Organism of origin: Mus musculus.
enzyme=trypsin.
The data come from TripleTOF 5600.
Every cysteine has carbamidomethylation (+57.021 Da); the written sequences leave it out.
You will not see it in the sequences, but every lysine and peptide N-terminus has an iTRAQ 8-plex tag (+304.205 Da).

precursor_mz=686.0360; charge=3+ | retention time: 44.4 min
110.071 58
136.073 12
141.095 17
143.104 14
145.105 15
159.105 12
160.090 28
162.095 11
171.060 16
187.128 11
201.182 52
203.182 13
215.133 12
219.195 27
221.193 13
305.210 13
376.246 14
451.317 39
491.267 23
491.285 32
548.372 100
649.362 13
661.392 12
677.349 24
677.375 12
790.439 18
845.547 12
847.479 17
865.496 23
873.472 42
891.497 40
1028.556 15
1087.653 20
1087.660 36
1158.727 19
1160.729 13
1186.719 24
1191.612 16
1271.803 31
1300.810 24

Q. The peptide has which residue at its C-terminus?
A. Lysine, written K.

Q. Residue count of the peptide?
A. 11 amino acid residues.

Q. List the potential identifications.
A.
#1 ADWLTHYWMPK (99%)

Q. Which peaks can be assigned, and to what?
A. y2 = 548.372; immonium H = 110.071; b5-H2O = 873.472; b5 = 891.497; y1 = 451.317; b2 = 491.285; b3 = 677.349; y4 = 865.496; b4 = 790.439; y4-H2O = 847.479; b7 = 1191.612; b6 = 1028.556; b1 = 376.246; tag ion = 305.210; a3 = 649.362; immonium Y = 136.073

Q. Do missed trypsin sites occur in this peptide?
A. None were missed.

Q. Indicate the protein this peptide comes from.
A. Asparagine synthetase [glutamine-hydrolyzing] (Asns, Q61024), residues 530 to 540.